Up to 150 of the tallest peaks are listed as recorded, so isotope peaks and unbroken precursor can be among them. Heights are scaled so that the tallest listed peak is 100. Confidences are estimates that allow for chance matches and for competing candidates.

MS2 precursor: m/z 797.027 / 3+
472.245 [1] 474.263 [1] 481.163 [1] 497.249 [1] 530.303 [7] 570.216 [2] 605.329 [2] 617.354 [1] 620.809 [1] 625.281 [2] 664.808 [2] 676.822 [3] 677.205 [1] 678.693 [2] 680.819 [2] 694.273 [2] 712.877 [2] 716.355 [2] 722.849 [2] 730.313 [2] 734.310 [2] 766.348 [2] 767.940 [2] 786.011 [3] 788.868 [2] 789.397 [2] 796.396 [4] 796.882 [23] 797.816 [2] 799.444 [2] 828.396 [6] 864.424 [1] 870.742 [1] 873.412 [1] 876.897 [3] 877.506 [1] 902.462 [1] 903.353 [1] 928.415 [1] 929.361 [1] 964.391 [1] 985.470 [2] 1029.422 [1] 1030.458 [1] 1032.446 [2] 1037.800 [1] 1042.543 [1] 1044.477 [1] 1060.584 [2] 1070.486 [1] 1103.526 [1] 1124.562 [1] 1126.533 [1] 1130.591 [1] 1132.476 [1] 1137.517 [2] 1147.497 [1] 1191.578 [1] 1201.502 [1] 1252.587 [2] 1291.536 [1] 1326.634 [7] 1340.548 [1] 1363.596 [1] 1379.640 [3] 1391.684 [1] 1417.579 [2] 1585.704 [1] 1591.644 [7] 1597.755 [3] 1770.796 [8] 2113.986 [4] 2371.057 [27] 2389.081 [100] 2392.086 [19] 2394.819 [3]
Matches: {"QM[Oxidation]EK[hydroxyisobutyryl]DETVSDC[Carbamidomethyl]SPHIANIGR": 0.35}
Neutral mass: 2388.059 Da
Fragment annotation: 2389.081 -> parent+; 1770.796 -> y16+; 1326.634 -> y12+; 1591.644 -> b13-H2O+; 530.303 -> y5+; 828.396 -> y15++; 2113.986 -> y18+; 876.897 -> y16-H2O++; 734.310 -> b5+; 1124.562 -> y10+; 964.391 -> b7+; 474.263 -> y9-NH3++; 1132.476 -> b9-H2O+; 1070.486 -> b18-H2O++; 877.506 -> y8+

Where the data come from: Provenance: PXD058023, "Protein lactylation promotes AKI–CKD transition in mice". Sample origin: Mus musculus. The study asks whether protein lactylation drives the transition from acute kidney injury to chronic kidney disease in mice. Severe and moderate ischemic AKI models (35 or 25 min bilateral renal ischemia) were compared, and the lactylome of kidney tissue was profiled over time after injury. Experimental condition: material: kidney. The sample was digested using trypsin. Acquisition was done on timsTOF Pro. Peaks come from MaxQuant's processed lists, in which most multiply charged fragments are given as 1+.